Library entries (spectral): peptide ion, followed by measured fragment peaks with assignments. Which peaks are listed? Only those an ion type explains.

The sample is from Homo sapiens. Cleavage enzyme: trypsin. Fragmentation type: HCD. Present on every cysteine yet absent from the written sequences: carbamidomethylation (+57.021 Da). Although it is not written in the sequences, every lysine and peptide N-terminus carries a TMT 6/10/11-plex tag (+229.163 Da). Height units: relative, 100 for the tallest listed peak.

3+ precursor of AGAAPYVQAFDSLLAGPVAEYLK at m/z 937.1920
101.072 20 immonium Q
120.081 57 immonium F
155.082 7 internal-GP
172.108 6 internal-QA-CO
200.103 11 internal-QA
203.067 6 internal-DS
219.113 10 internal-AF
228.134 23 internal-VQ
230.170 40 tag ion
268.166 7 internal-PVA
301.208 6 b1
376.276 61 y1
429.267 10 b3
488.250 11 internal-PYVQ
489.360 46 y2
500.304 73 b4
652.424 28 y3
732.425 8 a6
760.420 100 b6
781.464 24 y4
831.494 10 a7
852.502 27 y5
859.487 69 b7
987.548 32 b8
1048.622 19 y7
1049.626 21 y7 isotope
1058.584 24 b9
1105.647 46 y8
1176.682 32 y9
How sure: confident, 99%

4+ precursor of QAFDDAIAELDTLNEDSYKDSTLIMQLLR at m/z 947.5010
102.056 5 immonium E
120.081 32 immonium F
136.076 6 immonium Y
175.119 29 y1
187.144 7 internal-TL-CO
197.129 7 internal-TL-H2O
201.087 28 internal-AE
215.140 8 internal-TL
230.171 48 tag ion
358.230 9 b1
429.266 19 b2
660.387 7 y5
691.362 8 b4
773.961 7 y11++
806.387 48 b5
877.425 100 b6
899.010 24 y13++
990.509 36 b7
1061.545 21 b8
1078.065 23 y16++
1078.571 38 y16++ isotope
1185.136 8 y18++
1190.588 12 b9
1299.187 7 y20++
How sure: confident, 99%

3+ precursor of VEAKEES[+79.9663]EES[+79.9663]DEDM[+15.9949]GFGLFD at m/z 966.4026
120.081 100 immonium F
177.102 4 internal-GF-CO
205.097 4 internal-GF
230.170 16 tag ion
262.118 4 internal-GFG
281.113 33 y2
318.181 4 internal-FGL
329.238 7 b1
443.792 4 b4++
458.280 6 b2
508.313 5 b5++
572.833 6 b6++
607.345 10 b7-H3PO4++
671.865 6 b8-H3PO4++
672.366 7 b8-H3PO4++ isotope
736.386 9 b9-H3PO4++
785.374 4 b9++
877.399 10 b11-H3PO4++
999.433 7 b13-H3PO4++
1101.459 5 b15-H3PO4++
1144.661 5 b6
How sure: confident, 99%

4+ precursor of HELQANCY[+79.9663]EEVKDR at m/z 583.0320
101.071 23 immonium Q
102.055 19 immonium E
112.087 4 immonium R-NH3
133.043 8 immonium C(cam)
175.119 42 y1
184.118 9 b1++
216.042 7 immonium Y(ph)
230.170 30 tag ion
248.639 32 b2++
290.146 7 y2
305.181 22 b3++
324.205 10 y3++
339.234 9 a1
360.205 4 b4-H2O++
360.696 4 b4-NH3++
367.229 63 b1
369.211 35 b4++
373.739 14 y4++
404.729 5 b5++
429.255 6 y5-H2O++
438.261 14 y5++
468.277 12 a2
469.877 5 y8+++
493.777 6 y6-H2O++
496.272 100 b2
502.782 17 y6++
581.360 8 a3
609.356 58 b3
624.297 20 y7++
630.377 5 y3-NH3
695.307 5 y8-H2O++
695.800 9 y8-NH3++
704.312 24 y8++
737.414 15 b4
752.821 16 y9-NH3++
761.334 23 y9++
788.340 10 y10-NH3++
796.852 30 y10++
808.451 4 b5
852.368 15 y11-NH3++
How sure: confident, 99%

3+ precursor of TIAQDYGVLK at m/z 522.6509
101.072 10 immonium Q
136.076 100 immonium Y
157.097 2 internal-GV
200.103 3 internal-AQ
221.092 3 internal-YG
230.170 36 tag ion
244.093 7 internal-QD
245.184 2 y2++
251.103 7 internal-DY-CO
279.098 3 internal-DY
303.223 3 a1
315.130 2 internal-AQD
331.218 14 b1
336.119 2 internal-DYG
376.276 67 y1
416.307 4 a2
444.302 33 b2
487.345 3 a3
489.360 77 y2
515.340 28 b3
588.429 7 y3
615.403 3 a4
643.398 12 b4
645.450 28 y4
741.399 5 b5-NH3
758.425 64 b5
808.514 3 y5
893.494 3 a6
921.489 7 b6
978.510 23 b7
How sure: confident, 99%